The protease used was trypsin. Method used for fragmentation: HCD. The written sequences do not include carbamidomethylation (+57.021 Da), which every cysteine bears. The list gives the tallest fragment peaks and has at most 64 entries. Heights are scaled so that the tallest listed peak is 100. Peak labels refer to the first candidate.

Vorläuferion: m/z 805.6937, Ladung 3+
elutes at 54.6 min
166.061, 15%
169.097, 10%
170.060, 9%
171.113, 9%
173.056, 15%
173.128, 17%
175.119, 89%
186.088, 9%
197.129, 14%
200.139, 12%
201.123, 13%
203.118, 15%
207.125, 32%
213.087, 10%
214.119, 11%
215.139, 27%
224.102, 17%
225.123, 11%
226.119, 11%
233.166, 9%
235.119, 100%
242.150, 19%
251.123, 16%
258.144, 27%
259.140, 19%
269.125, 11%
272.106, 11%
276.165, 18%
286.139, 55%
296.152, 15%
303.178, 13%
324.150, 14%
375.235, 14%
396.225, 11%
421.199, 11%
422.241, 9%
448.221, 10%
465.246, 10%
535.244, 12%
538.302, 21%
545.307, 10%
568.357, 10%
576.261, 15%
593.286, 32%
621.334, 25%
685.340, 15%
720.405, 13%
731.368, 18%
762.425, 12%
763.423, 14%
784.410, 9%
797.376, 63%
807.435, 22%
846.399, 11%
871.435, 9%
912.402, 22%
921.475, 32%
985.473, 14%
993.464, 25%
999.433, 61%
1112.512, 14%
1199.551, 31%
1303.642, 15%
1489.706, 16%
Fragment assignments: 175.119 (y1), 286.139 (b3), 921.475 (y8-CH4SO), 258.144 (a3), 621.334 (y5-CH4SO), 807.435 (y7-CH4SO), 538.302 (y4), 259.140 (y2-NH3), 276.165 (y2), 685.340 (y5), 173.056 (b2), 985.473 (y8), 375.235 (y3), 720.405 (y6-CH4SO), 535.244 (PHWN internal), 421.199 (PHW internal), 784.410 (y6), 871.435 (y7)
Candidate peptides: {"DGIFMPHWNM(ox)NANSVM(ox)YVTR": "65%", "DGIFM(ox)PHWNMNANSVM(ox)YVTR": "35%"}